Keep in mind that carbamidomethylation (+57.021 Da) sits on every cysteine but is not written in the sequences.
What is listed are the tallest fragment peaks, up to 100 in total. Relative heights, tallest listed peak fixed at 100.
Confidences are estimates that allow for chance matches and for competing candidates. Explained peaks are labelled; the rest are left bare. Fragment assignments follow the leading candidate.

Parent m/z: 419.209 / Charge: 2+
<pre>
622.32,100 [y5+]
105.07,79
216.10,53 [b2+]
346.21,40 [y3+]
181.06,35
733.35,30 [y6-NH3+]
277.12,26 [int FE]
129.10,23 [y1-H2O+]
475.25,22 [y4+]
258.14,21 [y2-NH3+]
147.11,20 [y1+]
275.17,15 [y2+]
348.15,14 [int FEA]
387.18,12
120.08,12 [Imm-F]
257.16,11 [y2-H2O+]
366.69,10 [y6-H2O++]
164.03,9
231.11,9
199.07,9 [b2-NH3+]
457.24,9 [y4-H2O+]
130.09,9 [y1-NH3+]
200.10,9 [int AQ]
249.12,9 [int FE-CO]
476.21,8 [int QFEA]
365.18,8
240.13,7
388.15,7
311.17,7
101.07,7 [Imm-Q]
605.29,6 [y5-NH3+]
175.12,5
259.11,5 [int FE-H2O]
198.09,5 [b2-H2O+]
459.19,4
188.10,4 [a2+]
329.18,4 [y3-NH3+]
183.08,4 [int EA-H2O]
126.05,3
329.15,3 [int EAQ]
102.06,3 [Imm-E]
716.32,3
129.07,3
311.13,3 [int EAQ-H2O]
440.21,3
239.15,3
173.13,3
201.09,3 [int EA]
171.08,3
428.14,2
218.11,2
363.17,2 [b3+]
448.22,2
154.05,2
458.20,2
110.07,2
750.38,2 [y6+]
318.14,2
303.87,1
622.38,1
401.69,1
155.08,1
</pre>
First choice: SQFEAQK
Posterior probability: 99%
Modified residues: none; Monoisotopic mass: 836.4028 Da; Matched intensity: 69%; Precursor neutral mass: 836.403 Da

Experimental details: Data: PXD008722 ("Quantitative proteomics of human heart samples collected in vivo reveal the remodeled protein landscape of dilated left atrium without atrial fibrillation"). Sample organism: Homo sapiens. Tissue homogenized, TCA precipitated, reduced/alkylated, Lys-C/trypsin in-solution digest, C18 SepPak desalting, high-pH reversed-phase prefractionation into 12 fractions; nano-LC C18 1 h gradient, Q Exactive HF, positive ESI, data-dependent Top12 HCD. The proteins had been digested by trypsin. The method of fragmentation was HCD.